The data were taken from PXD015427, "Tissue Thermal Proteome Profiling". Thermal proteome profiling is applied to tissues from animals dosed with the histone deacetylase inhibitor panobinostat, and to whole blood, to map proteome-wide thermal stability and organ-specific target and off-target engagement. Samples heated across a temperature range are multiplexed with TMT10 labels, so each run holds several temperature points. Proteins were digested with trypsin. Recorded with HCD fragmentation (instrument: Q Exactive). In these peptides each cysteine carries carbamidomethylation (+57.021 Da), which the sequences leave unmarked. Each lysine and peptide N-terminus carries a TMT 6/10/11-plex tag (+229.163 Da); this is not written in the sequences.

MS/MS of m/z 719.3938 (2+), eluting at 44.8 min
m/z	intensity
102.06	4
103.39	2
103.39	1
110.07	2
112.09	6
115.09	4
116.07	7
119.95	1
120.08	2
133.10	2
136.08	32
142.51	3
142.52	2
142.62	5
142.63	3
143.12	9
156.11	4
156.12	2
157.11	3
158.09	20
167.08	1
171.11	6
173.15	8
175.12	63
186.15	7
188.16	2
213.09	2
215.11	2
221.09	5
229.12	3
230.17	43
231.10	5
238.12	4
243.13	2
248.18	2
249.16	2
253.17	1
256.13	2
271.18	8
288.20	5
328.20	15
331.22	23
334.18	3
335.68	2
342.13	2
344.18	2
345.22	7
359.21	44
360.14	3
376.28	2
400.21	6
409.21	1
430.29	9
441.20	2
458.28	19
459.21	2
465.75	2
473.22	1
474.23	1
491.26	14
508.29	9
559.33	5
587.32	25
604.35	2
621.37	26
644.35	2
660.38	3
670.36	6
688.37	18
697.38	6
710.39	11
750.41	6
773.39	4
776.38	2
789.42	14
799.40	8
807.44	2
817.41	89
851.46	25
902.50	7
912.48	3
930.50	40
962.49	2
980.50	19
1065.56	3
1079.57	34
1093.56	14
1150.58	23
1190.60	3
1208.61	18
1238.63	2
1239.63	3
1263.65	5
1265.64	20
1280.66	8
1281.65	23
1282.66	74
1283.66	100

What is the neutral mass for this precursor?
1436.773 Da, where the mass equals 2 times (m/z − 1.00728).

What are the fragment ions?
175.12: y1 +R; 288.20: y2 +L; 345.22: y3 +G; 508.29: y4 +Y; 621.37: y5 +I; 750.41: y6 +E; 851.46: y7 +T; 980.50: y8 +E; 1079.57: y9 +V; 359.21: b1 +E; 458.28: b2 +V; 587.32: b3 +E; 688.37: b4 +T; 817.41: b5 +E; 930.50: b6 +I; 1093.56: b7 +Y; 1150.58: b8 +G; 157.11: y1-H2O; 158.09: y1-NH3; 271.18: y2-NH3; 328.20: y3-NH3; 491.26: y4-NH3; 604.35: y5-NH3; 962.49: y8-H2O; 670.36: b4-H2O; 799.40: b5-H2O; 912.48: b6-H2O; 331.22: a1; 430.29: a2; 559.33: a3; 660.38: a4; 789.42: a5; 902.50: a6; 1065.56: a7; 710.39: parent-H2O++; 143.12: internal GL-CO; 171.11: internal GL; 213.09: internal ET-H2O; 221.09: internal YG; 229.12: internal VE; 231.10: internal ET; 243.13: internal EI; 334.18: internal IYG; 342.13: internal ETE-H2O; 344.18: internal TEI; 360.14: internal ETE; 459.21: internal VETE; 473.22: internal ETEI; 102.06: E immonium; 112.09: R-NH3 immonium; 136.08: Y immonium; 230.17: tag ion

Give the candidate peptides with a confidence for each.
EVETEIYGLR (99%)